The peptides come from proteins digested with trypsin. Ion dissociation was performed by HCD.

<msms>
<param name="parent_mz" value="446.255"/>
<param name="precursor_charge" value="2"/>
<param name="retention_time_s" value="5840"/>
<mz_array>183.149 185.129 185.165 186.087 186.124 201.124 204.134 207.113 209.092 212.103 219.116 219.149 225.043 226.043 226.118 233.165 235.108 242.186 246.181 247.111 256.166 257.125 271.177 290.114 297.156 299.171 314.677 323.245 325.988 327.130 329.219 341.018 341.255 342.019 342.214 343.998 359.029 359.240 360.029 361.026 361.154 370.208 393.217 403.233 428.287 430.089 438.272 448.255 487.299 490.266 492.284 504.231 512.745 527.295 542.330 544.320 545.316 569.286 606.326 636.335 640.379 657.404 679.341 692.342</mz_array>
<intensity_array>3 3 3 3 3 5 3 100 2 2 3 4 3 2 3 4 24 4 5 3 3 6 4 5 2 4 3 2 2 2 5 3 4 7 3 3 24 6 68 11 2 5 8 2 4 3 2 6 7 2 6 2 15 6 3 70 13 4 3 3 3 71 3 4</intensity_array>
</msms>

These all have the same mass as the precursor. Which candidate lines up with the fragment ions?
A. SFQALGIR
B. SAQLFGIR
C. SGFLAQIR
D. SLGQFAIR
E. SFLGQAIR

Answer: E
The b and y ions that match come to 2 for A, 1 for B, 1 for C, 2 for D and 5 for E.

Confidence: 99%
What each peak is: 185.129 (AI internal); 186.087 (GQ internal); 207.113 (a2); 235.108 (b2); 257.125 (GQA internal); 271.177 (y2-NH3); 299.171 (LGQ internal); 342.214 (y3-NH3); 359.240 (y3); 370.208 (LGQA internal); 487.299 (y4); 527.295 (y5-NH3); 544.320 (y5); 640.379 (y6-NH3); 657.404 (y6)